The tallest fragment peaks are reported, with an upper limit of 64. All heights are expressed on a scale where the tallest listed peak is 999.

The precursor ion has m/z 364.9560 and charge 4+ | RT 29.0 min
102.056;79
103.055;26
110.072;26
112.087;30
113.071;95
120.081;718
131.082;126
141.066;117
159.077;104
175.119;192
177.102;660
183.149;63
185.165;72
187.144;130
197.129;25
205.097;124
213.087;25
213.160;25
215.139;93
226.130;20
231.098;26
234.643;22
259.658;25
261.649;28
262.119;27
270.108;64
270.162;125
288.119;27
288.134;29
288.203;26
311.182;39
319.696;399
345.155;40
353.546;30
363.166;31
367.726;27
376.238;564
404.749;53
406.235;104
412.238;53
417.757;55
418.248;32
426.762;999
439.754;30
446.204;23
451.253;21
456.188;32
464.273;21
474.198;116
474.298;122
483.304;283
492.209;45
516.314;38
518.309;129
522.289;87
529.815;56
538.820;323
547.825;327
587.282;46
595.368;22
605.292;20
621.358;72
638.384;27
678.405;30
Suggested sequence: GFGTELTLVAHRR
Probability correct: 0.99
Formula: C64H105N21O18
Calculated monoisotopic mass: 1455.7946 Da
Precursor mass error: +0.2 ppm
Protein: Zinc finger protein 526 (ZNF526, Q8TF50)
Explained peaks:
102.056,imm(E)
110.072,imm(H)
112.087,imm(R-17)
120.081,imm(F)
131.082,internal-GT-28
141.066,internal-GT-18
159.077,internal-GT
175.119,y1
177.102,a2
185.165,internal-LV-28
187.144,internal-LT-28
197.129,internal-LT-18
205.097,b2
213.087,internal-TE-18
213.160,internal-LV
215.139,internal-LT
226.130,y3-17^2+
231.098,internal-TE
234.643,y3^2+
261.649,y4-17^2+
262.119,b3
270.108,internal-GTE-18
270.162,y4^2+
288.119,internal-GTE
311.182,y5-17^2+
319.696,y5^2+
345.155,b4-18
363.166,b4
367.726,y6-17^2+
376.238,y6^2+
417.757,y7-18^2+
426.762,y7^2+
451.253,y3-17
464.273,internal-VAHR
474.198,b5-18
474.298,y8-18^2+
483.304,y8^2+
492.209,b5
522.289,y4-17
538.820,y9-18^2+
547.825,y9^2+
587.282,b6-18
605.292,b6
621.358,y5-17
638.384,y5

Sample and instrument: Organism(s): Homo sapiens. The sample: strain: U2OS; material: cells; method: Q Exactive HF; fraction: F6. Cleaved with trypsin. Acquired with HCD fragmentation.